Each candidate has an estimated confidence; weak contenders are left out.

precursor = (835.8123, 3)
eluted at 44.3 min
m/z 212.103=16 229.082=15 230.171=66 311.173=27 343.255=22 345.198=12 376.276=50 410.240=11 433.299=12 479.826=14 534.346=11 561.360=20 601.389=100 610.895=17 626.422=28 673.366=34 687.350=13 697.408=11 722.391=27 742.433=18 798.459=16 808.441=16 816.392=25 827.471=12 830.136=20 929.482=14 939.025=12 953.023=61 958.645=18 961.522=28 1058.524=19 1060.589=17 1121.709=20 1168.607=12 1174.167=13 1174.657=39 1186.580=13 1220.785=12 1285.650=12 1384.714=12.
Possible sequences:
  [TMT6plex]-DNVEELEQVVYK[TMT6plex]PQK[TMT6plex] [99%]
Formula: C104[13C]12H188N23[15N]3O34; Error: +2.2 ppm; Backbone bonds with an ion: 11 of 14; Precursor neutral mass: 2504.415 Da; Order not shown by the fragments: N2-E4, P13-Q14
Matched peaks: y3 601.389, intact tag 230.171, b12^2 953.023, y1 376.276, b5 816.392, p-NH3^3 830.136, y5^2 561.360, y5 1121.709, b7 1058.524, y4 958.645, y6^2 610.895, b6 929.482, y4^2 479.826, b4 687.350, b8 1186.580, b10 1384.714, b1 345.198, b9 1285.650, y6 1220.785

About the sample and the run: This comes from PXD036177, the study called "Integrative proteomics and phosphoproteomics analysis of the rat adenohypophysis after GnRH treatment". Source species: Rattus norvegicus. The sample: material: adenohypophysis; multiplexed conditions: negative control and GnRH (gonadorelin) treated. Digestion was done with trypsin. Spectra from Q Exactive HF, fragmentation method HCD.